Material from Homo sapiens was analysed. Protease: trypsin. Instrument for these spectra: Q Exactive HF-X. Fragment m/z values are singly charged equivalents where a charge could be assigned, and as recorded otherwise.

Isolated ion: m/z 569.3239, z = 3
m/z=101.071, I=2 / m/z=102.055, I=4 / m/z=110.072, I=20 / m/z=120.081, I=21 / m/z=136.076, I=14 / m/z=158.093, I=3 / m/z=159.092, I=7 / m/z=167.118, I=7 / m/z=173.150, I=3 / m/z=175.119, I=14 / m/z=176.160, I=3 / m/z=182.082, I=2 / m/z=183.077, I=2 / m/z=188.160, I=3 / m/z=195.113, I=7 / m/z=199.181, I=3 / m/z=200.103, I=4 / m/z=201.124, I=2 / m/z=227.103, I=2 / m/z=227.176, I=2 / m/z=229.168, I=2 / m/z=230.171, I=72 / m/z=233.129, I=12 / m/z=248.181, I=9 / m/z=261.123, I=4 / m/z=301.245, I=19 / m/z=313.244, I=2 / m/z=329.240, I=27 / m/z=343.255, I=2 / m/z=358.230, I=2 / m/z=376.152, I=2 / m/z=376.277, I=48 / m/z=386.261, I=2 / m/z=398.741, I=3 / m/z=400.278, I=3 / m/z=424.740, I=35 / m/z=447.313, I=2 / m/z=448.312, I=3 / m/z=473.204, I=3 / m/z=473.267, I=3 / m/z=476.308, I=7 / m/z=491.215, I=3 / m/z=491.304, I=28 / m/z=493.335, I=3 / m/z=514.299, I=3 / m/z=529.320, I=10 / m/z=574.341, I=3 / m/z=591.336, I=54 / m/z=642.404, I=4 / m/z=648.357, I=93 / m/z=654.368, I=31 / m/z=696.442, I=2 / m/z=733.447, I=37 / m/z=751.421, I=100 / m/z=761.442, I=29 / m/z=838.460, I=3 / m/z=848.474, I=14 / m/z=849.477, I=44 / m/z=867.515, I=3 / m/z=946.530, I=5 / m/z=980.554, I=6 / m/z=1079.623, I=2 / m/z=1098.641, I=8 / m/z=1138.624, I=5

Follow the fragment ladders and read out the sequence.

The precursor at m/z 569.3239, charge 3+, has a neutral mass of 1704.950 Da.

y series read C-terminus first; origin at water plus a proton (19.018):
y1 376.277: +357.259 = K(+229.16)
y2 491.304: +115.027 = D
y3 654.368: +163.064 = Y
y4 751.421: +97.053 = P
y5 848.474: +97.053 = P
What remains between the final y ion and the whole peptide (MH+)? 857.48 = residues left unassigned

b ions: N-terminus first, starting mass one proton (1.007):
b1 329.240: +328.233 = V with the terminal +229.16
b2 476.308: +147.068 = F
b3 591.336: +115.028 = D
b4 648.357: +57.021 = G
b5 761.442: +113.085 = L/I

From b 761.442, y 848.474 and the neutral mass: 97.05 = P

The matching peptide is (tmt)-VFDGIPPPYDK(tmt); 1704.949 Da is its calculated mass. The ladders do not distinguish L from I.

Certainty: near certain, 99%
Assigned peaks: Imm-F (120.08) | Imm-Y (136.08) | internal PP-28 (167.12) | internal PP (195.11) | whole tag (230.17) | internal PY-28 (233.13) | internal PY (261.12) | a1 (301.25) | b1 (329.24) | internal PYD (376.15) | y1 (376.28) | y5^2+ (424.74) | a2 (448.31) | internal PPYD (473.20) | y6^2+ (473.27) | b2 (476.31) | y2 (491.30) | b3 (591.34) | b4 (648.36) | y3 (654.37) | a5 (733.45) | y4 (751.42) | b5 (761.44) | y5 (848.47)